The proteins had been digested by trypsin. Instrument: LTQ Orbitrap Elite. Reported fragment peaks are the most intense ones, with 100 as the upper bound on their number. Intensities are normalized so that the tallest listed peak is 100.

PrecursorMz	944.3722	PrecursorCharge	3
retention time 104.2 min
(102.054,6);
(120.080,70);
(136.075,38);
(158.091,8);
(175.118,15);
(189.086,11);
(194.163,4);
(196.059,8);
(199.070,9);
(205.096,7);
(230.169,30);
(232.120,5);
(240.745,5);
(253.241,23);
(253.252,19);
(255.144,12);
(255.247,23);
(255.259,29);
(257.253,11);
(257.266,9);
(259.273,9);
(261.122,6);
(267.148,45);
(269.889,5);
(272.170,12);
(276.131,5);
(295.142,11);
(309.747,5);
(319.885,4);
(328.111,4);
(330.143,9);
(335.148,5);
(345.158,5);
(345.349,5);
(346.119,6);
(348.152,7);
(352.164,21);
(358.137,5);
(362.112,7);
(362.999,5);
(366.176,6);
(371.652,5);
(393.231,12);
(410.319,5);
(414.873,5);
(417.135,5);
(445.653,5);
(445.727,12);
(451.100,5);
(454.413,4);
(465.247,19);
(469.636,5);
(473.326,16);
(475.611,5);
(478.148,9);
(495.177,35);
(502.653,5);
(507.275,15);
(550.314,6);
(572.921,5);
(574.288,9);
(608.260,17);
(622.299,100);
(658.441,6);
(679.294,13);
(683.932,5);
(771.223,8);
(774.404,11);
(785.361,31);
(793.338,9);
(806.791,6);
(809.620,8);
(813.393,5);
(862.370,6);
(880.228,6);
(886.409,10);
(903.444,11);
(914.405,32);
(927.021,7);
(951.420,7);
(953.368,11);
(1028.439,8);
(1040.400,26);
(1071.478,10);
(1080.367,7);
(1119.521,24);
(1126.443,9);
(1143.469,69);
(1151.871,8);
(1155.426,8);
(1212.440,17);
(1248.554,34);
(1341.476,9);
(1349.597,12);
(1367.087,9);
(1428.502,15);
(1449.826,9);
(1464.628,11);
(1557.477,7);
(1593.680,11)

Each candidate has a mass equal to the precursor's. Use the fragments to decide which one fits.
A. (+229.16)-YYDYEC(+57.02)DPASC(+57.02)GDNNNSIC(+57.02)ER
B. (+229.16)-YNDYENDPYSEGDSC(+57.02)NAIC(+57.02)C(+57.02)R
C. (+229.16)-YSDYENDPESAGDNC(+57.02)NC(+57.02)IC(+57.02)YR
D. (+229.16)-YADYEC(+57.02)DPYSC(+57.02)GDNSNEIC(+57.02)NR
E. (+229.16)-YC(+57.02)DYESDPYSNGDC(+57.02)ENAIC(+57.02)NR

B, sequence (+229.16)-YNDYENDPYSEGDSC(+57.02)NAIC(+57.02)C(+57.02)R.

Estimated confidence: 99%
Labelled peaks: b3 (622.299), b7 (1143.469), imm(Y) (136.075), y3 (495.177), b5 (914.405), b4 (785.361), whole tag (230.169), y8 (1040.400), y10 (1212.440), y4 (608.260), b2 (507.275), y1 (175.118), y5 (679.294), b1 (393.231), y7 (953.368), a5 (886.409), y6 (793.338), PYS-H2O internal (330.143), y3-NH3 (478.148), b7-NH3 (1126.443), y1-NH3 (158.091), y9 (1155.426), b6 (1028.439), PYS internal (348.152), SC(+57.02)N internal (362.112), imm(E) (102.054), y2 (335.148), AIC(+57.02) internal (345.158)